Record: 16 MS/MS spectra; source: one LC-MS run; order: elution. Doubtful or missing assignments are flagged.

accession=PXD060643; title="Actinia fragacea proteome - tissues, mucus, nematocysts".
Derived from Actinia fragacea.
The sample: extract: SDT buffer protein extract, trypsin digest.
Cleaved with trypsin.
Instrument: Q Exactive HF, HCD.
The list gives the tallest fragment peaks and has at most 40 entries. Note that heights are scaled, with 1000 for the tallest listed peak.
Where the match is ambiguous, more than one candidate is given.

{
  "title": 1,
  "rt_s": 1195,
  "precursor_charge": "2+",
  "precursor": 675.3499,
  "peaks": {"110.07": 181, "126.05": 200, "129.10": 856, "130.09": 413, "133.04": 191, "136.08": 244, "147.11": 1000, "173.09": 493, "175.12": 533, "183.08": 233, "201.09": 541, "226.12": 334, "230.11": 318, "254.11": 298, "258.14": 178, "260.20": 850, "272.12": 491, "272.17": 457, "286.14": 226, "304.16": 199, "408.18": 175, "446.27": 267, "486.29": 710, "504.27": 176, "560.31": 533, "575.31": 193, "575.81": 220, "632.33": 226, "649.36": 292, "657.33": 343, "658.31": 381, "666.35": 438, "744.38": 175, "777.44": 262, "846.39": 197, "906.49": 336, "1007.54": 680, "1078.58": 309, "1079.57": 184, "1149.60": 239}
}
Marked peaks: 129.10 y1-H2O | 130.09 y1-NH3 | 136.08 Y immonium | 147.11 y1 | 173.09 a2 | 183.08 b2-H2O | 201.09 b2 | 254.11 b3-H2O | 258.14 int(EK) | 260.20 y2 | 272.12 b3 | 486.29 y4 | 504.27 y8^2 | 575.31 y10^2 | 575.81 y10^2 isotope | 632.33 y5-NH3 | 649.36 y5 | 666.35 precursor-H2O^2 | 777.44 y6 | 846.39 b8-H2O | 906.49 y7 | 1007.54 y8 | 1078.58 y9 | 1149.60 y10
Putative peptide: EAAATEKYPELK, 0.99
Monoisotopic mass: 1348.6874 Da
Precursor mass error: -1.6 ppm
Share of listed intensity explained: 68%
Residues the ladder does not order: E1-A2, P9-E10

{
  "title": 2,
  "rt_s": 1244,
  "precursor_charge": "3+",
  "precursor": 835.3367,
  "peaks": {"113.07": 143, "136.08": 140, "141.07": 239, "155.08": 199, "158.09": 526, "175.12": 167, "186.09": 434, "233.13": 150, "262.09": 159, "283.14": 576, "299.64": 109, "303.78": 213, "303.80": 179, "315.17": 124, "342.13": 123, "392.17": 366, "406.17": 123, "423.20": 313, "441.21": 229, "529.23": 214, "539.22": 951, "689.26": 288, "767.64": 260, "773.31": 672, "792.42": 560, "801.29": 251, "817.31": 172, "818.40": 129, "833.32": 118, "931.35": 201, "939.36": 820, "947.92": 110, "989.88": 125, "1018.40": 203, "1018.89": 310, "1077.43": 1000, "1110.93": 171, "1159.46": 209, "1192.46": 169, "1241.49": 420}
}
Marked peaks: 136.08 Y immonium | 155.08 int(PG) | 158.09 a2 | 175.12 y1 | 186.09 b2 | 283.14 b3 | 342.13 int(PDE) | 392.17 y3 | 441.21 int(PGQGT) | 529.23 y4 | 539.22 y8^2 | 689.26 y5 | 773.31 y20^3 | 817.31 y6 | 833.32 y13^2 | 939.36 y15^2 | 989.88 y16^2 | 1018.40 y17^2 | 1018.89 y17^2 isotope | 1077.43 y8 | 1110.93 y19^2 | 1159.46 y20^2 | 1192.46 y9
Putative peptide: NAPGQGTPDEQSEDPYQC(+57.02)HGC(+57.02)R selected as M+1, 0.90; N(+0.98)APGQGTPDEQSEDPYQC(+57.02)HGC(+57.02)R, 0.10
Either deamidation, or the instrument picked a heavier isotope.
Monoisotopic mass: 2501.9924 Da
Share of listed intensity explained: 69%
Residues the ladder does not order: N1-A2, G4-Q5, P8-D9, E10-E13, P15-Y16, G20-C21

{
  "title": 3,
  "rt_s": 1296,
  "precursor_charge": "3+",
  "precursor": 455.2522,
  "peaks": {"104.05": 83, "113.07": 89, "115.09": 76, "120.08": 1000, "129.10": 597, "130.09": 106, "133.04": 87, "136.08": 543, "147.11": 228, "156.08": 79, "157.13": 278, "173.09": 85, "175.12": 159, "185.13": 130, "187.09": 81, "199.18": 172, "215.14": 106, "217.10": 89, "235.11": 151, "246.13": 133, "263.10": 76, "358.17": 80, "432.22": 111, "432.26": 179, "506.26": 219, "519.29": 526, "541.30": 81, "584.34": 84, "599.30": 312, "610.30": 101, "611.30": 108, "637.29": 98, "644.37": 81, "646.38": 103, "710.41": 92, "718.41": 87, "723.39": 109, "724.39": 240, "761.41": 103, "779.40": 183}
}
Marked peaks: 136.08 Y immonium | 175.12 y1 | 199.18 a2 | 358.17 int(KND) | 432.26 y4 | 519.29 y5 | 584.34 b5 | 779.40 y7
Putative peptide: ILKNDPYSSVAR selected as M+1, 0.85
Monoisotopic mass: 1361.7303 Da
Share of listed intensity explained: 27%
Residues the ladder does not order: I1-D5, P6-Y7, S9-A11

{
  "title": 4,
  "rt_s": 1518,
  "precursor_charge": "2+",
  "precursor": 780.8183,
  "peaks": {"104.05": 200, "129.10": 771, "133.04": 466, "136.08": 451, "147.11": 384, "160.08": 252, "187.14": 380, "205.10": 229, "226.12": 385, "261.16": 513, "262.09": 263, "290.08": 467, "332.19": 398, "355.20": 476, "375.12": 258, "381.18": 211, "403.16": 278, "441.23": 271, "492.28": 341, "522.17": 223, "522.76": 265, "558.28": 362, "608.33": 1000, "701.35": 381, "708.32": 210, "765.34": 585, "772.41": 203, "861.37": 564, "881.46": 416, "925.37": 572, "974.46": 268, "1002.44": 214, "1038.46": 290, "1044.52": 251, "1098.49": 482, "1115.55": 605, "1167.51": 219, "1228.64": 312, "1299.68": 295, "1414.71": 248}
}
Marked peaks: 104.05 M immonium | 129.10 y1-H2O | 133.04 C(cam) immonium | 147.11 y1 | 205.10 a2 | 375.12 b3-H2O | 381.18 y3 | 403.16 int(C(+57.02)EL) | 522.17 b4 | 701.35 y7-CH4SO | 708.32 y6 | 765.34 y7 | 861.37 y8-CH4SO | 925.37 y8 | 974.46 y9-CH4SO | 1038.46 y9 | 1167.51 y10
Putative peptide: MTC(+57.02)ELC(+57.02)GPETSM(+15.99)K selected as M+1, 0.98
Monoisotopic mass: 1558.6136 Da
Share of listed intensity explained: 41%
Residues the ladder does not order: M1-C3, P8-T10, S11-M12

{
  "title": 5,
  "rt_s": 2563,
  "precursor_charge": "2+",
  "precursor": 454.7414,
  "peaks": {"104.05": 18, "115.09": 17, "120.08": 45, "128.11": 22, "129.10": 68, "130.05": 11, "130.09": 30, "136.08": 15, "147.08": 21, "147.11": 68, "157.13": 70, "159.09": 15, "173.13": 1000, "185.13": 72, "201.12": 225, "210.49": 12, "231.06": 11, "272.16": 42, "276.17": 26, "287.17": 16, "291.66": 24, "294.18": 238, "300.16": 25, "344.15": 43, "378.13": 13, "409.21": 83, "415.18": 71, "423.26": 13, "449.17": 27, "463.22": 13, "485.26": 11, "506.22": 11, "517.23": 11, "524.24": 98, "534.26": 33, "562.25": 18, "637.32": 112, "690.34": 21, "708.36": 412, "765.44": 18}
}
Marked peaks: 120.08 F immonium | 129.10 y1-H2O | 130.09 y1-NH3 | 147.11 y1 | 157.13 int(LA-CO) | 173.13 a2 | 185.13 int(LA) | 201.12 b2 | 231.06 int(DD) | 272.16 b3 | 276.17 y2-H2O | 294.18 y2 | 300.16 int(ALD) | 344.15 int(LDD) | 378.13 int(DDF) | 409.21 y3 | 415.18 int(ALDD) | 506.22 y4-H2O | 524.24 y4 | 637.32 y5 | 690.34 y6-H2O | 708.36 y6
Putative peptide: SLALDDFK, 0.99
Monoisotopic mass: 907.4651 Da
Precursor mass error: +3.5 ppm
Share of listed intensity explained: 90%
Residues the ladder does not order: S1-L2

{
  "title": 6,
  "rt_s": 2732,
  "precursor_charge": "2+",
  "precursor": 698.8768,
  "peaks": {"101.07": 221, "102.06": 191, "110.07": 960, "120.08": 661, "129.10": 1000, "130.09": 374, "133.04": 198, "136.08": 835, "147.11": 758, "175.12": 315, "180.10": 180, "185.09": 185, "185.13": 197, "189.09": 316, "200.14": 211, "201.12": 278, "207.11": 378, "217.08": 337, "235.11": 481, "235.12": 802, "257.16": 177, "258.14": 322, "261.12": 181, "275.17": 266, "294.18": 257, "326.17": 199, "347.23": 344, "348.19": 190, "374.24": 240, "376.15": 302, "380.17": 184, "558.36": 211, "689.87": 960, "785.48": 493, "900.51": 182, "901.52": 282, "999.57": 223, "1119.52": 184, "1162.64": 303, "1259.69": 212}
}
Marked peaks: 101.07 Q immonium | 102.06 E immonium | 129.10 y1-H2O | 130.09 y1-NH3 | 136.08 Y immonium | 147.11 y1 | 207.11 a2 | 235.11 b2 | 257.16 y2-H2O | 258.14 y2-NH3 | 275.17 y2 | 348.19 b3 | 374.24 y3 | 558.36 y5 | 900.51 y8 | 901.52 y8 isotope
Putative peptide: YALM(+15.99)NEVALVQK selected as M+2, 0.99
Monoisotopic mass: 1393.7275 Da
Share of listed intensity explained: 42%
Residues the ladder does not order: Y1-A2, N5-V7, A8-L9

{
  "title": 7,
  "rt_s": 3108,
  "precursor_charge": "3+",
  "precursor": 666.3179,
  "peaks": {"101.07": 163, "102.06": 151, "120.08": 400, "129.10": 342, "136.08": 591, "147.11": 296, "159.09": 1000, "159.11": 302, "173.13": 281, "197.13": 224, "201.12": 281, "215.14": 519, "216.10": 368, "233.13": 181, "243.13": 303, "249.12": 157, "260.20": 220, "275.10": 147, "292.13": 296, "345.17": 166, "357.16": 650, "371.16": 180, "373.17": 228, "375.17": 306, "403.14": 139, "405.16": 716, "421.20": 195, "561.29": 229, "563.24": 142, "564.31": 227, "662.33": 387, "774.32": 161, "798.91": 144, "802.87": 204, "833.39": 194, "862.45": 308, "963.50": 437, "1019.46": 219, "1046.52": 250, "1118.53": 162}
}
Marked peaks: 101.07 Q immonium | 102.06 a1 | 129.10 y1-H2O | 136.08 Y immonium | 147.11 y1 | 215.14 a2 | 243.13 b2 | 260.20 y2 | 375.17 int(NPY) | 403.14 int(TGED) | 561.29 y5 | 662.33 y6 | 774.32 b7 | 862.45 y8 | 963.50 y9
Putative peptide: Q(+0.98)LSSQDNPYTSLTGEDIK, 0.55; QLSSQDN(+0.98)PYTSLTGEDIK, 0.30; QLSSQ(+0.98)DNPYTSLTGEDIK, 0.05

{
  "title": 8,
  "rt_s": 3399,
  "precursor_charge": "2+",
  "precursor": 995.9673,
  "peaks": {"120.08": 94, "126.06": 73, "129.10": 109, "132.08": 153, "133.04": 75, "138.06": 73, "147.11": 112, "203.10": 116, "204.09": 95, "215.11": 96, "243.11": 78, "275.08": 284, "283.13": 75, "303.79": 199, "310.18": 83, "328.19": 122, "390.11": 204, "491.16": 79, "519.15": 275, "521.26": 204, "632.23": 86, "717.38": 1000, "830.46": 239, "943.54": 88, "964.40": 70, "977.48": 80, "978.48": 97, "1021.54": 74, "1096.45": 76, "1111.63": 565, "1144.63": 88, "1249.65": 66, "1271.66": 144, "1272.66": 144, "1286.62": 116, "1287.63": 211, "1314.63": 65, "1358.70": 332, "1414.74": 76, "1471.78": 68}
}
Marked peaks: 129.10 y1-H2O | 133.04 C(cam) immonium | 147.11 y1 | 275.08 b2 | 390.11 b3 | 491.16 a4 | 519.15 b4 | 521.26 y5 | 632.23 b5 | 717.38 y7 | 830.46 y8 | 943.54 y9 | 1111.63 y11 | 1271.66 y12 | 1272.66 y12 isotope | 1358.70 y13 | 1471.78 y14
Putative peptide: NC(+57.02)DELSC(+57.02)PALLPVADSTK selected as M+1, 0.99
Monoisotopic mass: 1988.9183 Da
Share of listed intensity explained: 64%
Residues the ladder does not order: N1-C2, P8-A9, P12-V13, A14-T17

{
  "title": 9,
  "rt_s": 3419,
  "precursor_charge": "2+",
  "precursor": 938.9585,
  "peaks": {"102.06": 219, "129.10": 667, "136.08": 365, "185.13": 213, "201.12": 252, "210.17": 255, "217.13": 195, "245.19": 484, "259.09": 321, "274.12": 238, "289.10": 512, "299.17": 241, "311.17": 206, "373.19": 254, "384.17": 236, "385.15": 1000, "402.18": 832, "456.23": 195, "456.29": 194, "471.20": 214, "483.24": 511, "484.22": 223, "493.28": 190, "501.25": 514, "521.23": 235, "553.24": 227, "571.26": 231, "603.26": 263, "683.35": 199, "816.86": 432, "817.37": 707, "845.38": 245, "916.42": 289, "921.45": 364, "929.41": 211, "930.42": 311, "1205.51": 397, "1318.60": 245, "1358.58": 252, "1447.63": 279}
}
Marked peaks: 102.06 E immonium | 245.19 y2 | 603.26 b11^2 | 816.86 b15^2 | 817.37 b15^2 isotope | 845.38 b7 | 916.42 b8 | 1205.51 b11 | 1318.60 b12 | 1447.63 b13
Putative peptide: LKESEEEASSDLENALI, 0.90
Monoisotopic mass: 1875.8949 Da
Precursor mass error: +4.0 ppm
Share of listed intensity explained: 27%
Residues the ladder does not order: L1-E7, S9-D11, N14-A15

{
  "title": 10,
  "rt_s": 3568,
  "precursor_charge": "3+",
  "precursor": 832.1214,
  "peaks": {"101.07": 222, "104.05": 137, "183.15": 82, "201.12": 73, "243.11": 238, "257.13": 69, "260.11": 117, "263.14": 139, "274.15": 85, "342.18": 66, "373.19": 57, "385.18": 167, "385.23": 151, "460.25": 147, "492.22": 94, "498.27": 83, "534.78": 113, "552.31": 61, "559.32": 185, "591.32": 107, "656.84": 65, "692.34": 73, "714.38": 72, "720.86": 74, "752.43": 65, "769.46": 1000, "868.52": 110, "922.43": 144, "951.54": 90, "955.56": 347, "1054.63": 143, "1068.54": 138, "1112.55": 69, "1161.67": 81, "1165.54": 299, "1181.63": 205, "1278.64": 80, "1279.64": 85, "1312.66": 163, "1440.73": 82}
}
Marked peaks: 101.07 Q immonium | 104.05 M immonium | 201.12 b2 | 243.11 int(NQ) | 260.11 int(MQ) | 342.18 int(VNQ) | 373.19 int(LMQ) | 385.23 y7^2 | 460.25 y4 | 534.78 b10^2 | 552.31 int(PIVNQ) | 559.32 y5 | 591.32 b11^2 | 656.84 b12^2 | 720.86 b13^2 | 752.43 y7-NH3 | 769.46 y7 | 868.52 y8 | 955.56 y9 | 1054.63 y10 | 1068.54 b10 | 1181.63 b11 | 1312.66 b12 | 1440.73 b13
Putative peptide: LSQN(+0.98)GNRPTVLMQVSVPIVNQAK, 0.70; LSQNGN(+0.98)RPTVLMQVSVPIVNQAK, 0.10
The doubt is over which residue is modified.

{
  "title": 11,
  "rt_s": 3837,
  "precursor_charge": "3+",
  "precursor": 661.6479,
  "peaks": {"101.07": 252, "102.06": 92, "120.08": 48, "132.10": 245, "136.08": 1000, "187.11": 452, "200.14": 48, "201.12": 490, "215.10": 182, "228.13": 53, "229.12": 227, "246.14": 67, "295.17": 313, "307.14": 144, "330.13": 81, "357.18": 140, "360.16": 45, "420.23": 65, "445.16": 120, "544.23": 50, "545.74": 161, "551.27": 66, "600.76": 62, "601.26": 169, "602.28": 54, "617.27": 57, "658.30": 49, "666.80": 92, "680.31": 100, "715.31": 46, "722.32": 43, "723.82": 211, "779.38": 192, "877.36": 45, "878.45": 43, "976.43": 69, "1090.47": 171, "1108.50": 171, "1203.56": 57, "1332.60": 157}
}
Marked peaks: 101.07 Q immonium | 102.06 E immonium | 120.08 F immonium | 132.10 y1 | 136.08 Y immonium | 200.14 int(NI-CO) | 201.12 a2 | 228.13 int(NI) | 229.12 b2 | 295.17 y2 | 357.18 b3 | 360.16 int(PFD) | 617.27 b11^2 | 666.80 b12^2 | 715.31 b13-NH3^2 | 723.82 b13^2 | 1332.60 b12
Putative peptide: DIQPFDGHHDAVNIEYL, 0.90
Monoisotopic mass: 1981.9170 Da
Precursor mass error: +2.5 ppm
Share of listed intensity explained: 57%
Residues the ladder does not order: D1-I2, P4-A11, I14-E15

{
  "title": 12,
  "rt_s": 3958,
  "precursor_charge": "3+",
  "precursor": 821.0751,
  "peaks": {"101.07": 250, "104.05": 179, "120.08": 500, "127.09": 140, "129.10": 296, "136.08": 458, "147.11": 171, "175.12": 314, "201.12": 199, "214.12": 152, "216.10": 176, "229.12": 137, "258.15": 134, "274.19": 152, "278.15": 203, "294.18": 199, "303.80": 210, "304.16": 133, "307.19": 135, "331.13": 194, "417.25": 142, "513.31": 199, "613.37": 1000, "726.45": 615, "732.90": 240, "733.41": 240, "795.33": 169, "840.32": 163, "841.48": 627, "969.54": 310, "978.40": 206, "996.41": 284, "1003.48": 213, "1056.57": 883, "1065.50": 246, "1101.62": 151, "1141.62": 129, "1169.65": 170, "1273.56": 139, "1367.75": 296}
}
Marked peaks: 101.07 Q immonium | 136.08 Y immonium | 175.12 y1 | 201.12 int(IS) | 216.10 int(SQ) | 229.12 int(DL) | 258.15 b3 | 304.16 y2 | 307.19 y5^2 | 331.13 int(SQD) | 417.25 y3 | 613.37 y5 | 726.45 y6 | 732.90 y13^2 | 733.41 y13^2 isotope | 840.32 b8 | 841.48 y7 | 969.54 y8 | 978.40 b10-H2O | 996.41 b10 | 1056.57 y9 | 1169.65 y10 | 1273.56 b13-H2O | 1367.75 y12
Putative peptide: LGSYSC(+57.02)GDVGPPTISQDLPVIER selected as M+1, 0.99
Monoisotopic mass: 2459.2002 Da
Share of listed intensity explained: 69%
Residues the ladder does not order: L1-S3, Y4-D8, V9-G10, P12-T13, P19-V20

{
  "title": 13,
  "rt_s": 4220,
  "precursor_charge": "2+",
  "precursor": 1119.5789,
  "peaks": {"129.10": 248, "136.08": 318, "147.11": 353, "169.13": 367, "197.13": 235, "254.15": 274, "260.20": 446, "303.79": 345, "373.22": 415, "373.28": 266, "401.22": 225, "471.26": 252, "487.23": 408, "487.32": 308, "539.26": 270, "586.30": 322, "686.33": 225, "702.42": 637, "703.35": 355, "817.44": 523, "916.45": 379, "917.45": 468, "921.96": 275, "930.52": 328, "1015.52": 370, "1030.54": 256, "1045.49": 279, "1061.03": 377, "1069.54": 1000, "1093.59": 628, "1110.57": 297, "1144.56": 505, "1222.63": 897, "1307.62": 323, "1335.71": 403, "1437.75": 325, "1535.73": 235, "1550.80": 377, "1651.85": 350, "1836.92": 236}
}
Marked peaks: 129.10 y1-H2O | 136.08 Y immonium | 147.11 y1 | 169.13 a2 | 197.13 b2 | 254.15 b3 | 260.20 y2 | 373.22 a4 | 373.28 y3 | 401.22 b4 | 487.23 int(PGFGQ) | 487.32 y4 | 586.30 b6 | 702.42 y6 | 817.44 y7 | 930.52 y8 | 1015.52 b10 | 1061.03 y19-NH3^2 | 1069.54 y19^2 | 1093.59 y9 | 1110.57 precursor-NH3^2 | 1144.56 b11 | 1222.63 y10 | 1307.62 b12 | 1335.71 y11 | 1535.73 b14 | 1550.80 y13 | 1651.85 y14 | 1836.92 y16
Putative peptide: VPGFGQTNTIEYLDTNNLIK selected as M+1, 0.99
Monoisotopic mass: 2236.1376 Da
Share of listed intensity explained: 77%
Residues the ladder does not order: G5-Q6, N8-T9, T15-N16

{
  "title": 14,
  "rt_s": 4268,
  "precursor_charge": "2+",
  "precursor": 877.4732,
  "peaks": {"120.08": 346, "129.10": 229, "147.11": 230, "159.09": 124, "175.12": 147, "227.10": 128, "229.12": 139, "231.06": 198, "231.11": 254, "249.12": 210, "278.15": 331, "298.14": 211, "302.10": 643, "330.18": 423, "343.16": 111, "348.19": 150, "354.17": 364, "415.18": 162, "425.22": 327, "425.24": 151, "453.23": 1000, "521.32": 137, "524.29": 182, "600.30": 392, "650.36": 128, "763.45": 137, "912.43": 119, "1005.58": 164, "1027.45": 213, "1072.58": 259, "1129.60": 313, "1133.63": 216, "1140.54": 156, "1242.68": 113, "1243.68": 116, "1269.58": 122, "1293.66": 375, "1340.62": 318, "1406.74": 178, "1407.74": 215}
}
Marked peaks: nothing assigned
Putative peptide: unassigned

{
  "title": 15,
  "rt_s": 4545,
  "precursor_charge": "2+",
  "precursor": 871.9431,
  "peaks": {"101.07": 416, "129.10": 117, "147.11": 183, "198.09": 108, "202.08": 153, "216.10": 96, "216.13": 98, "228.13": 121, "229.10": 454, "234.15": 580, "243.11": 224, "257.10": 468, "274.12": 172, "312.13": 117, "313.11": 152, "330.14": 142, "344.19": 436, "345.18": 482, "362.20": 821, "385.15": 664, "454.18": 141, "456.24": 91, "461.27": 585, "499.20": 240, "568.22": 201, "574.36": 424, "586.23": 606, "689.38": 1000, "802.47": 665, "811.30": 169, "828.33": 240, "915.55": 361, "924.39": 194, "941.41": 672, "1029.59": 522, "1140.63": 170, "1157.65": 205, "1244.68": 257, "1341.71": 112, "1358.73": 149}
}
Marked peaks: 101.07 Q immonium | 129.10 y1-H2O | 147.11 y1 | 198.09 int(SQ-H2O) | 202.08 int(NS) | 216.10 int(SQ) | 216.13 y2-H2O | 228.13 int(NL) | 229.10 a2 | 234.15 y2 | 243.11 int(QN) | 257.10 b2 | 312.13 int(QNS-H2O) | 330.14 int(QNS) | 344.19 y3-H2O | 345.18 y3-NH3 | 362.20 y3 | 385.15 b3 | 456.24 int(NLID) | 461.27 y4 | 499.20 b4 | 568.22 b5-H2O | 574.36 y5 | 586.23 b5 | 689.38 y6 | 802.47 y7 | 811.30 b7-NH3 | 828.33 b7 | 915.55 y8 | 924.39 b8-NH3 | 941.41 b8 | 1029.59 y9 | 1140.63 y10-NH3 | 1157.65 y10 | 1244.68 y11 | 1341.71 y12-NH3 | 1358.73 y12
Putative peptide: C(+39.99)LQNSQNLIDLVQSK, 0.75

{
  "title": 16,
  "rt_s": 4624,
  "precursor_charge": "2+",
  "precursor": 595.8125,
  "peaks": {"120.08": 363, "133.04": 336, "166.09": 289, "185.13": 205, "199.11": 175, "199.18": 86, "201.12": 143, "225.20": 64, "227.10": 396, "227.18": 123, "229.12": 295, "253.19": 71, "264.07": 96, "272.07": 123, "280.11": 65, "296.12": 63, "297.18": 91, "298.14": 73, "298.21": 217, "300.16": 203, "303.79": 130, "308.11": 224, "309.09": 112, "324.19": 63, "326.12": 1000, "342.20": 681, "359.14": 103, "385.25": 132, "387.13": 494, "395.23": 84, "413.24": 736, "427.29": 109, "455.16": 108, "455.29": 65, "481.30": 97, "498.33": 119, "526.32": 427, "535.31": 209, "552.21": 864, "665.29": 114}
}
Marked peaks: 120.08 F immonium | 133.04 C(cam) immonium | 166.09 y1 | 185.13 int(IA) | 199.11 int(PE-CO) | 199.18 int(LI-CO) | 201.12 a2 | 227.10 int(PE) | 227.18 int(LI) | 229.12 b2 | 298.21 int(LIA) | 308.11 y2-H2O | 324.19 b3-H2O | 326.12 y2 | 342.20 b3 | 387.13 int(PEC(+57.02)) | 413.24 int(DLIA) | 427.29 a4 | 455.16 y3 | 455.29 b4 | 498.33 a5 | 526.32 b5 | 552.21 y4 | 665.29 y5
Putative peptide: LDLIALPEC(+57.02)F, 0.99
Monoisotopic mass: 1189.6053 Da
Precursor mass error: +4.3 ppm
Share of listed intensity explained: 82%
Residues the ladder does not order: L1-D2